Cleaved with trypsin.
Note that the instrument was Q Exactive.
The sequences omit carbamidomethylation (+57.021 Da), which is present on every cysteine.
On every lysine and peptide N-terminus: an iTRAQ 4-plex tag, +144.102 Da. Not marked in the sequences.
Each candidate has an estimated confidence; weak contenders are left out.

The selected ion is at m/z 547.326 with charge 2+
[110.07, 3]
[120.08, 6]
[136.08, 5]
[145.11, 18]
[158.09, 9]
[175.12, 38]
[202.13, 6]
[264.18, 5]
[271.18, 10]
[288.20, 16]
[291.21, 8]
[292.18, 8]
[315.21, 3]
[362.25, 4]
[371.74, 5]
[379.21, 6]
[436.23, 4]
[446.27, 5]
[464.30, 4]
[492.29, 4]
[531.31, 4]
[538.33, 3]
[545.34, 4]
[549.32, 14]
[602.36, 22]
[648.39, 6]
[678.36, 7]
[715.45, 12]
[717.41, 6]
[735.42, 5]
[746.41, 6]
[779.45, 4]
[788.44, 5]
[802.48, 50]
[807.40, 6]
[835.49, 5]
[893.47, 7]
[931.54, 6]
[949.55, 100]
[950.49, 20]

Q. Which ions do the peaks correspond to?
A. 175.12: y1; 288.20: y2; 446.27: y4; 545.34: y5; 602.36: y6; 715.45: y7; 802.48: y8; 292.18: b1; 379.21: b2; 492.29: b3; 549.32: b4; 648.39: b5; 735.42: b6; 158.09: y1-NH3; 271.18: y2-NH3; 531.31: b4-H2O; 717.41: b6-H2O; 788.44: b7-H2O; 264.18: a1; 464.30: a3; 120.08: imm(F); 145.11: cleaved tag

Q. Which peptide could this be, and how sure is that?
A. FSLGVSALR - 99%

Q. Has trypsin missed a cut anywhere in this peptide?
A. Missed cleavages: none.